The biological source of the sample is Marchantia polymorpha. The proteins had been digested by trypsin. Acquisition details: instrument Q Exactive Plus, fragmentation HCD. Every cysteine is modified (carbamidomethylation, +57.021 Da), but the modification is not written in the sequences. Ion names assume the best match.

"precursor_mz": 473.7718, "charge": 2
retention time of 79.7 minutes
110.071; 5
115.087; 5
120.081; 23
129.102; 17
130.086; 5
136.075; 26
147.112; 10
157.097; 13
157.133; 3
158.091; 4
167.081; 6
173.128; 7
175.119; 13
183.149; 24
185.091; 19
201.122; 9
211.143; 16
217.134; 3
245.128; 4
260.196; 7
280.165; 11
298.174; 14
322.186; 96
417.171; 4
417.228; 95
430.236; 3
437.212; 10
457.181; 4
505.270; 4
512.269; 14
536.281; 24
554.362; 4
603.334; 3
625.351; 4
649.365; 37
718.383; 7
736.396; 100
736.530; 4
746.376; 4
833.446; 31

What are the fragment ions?
imm F: 120.081
int PS-CO: 157.097
y1-NH3: 158.091
int PS-H2O: 167.081
int SL-CO: 173.128
y1: 175.119
a2: 183.149
int PS: 185.091
int SL: 201.122
b2: 211.143
b3-H2O: 280.165
b3: 298.174
y2: 322.186
y7^2+: 417.228
y3: 437.212
int PSLVD: 512.269
y4: 536.281
b6: 625.351
y5: 649.365
y6-H2O: 718.383
y6: 736.396
y7: 833.446

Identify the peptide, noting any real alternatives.
LPSLVDFR
Probability correct: 99%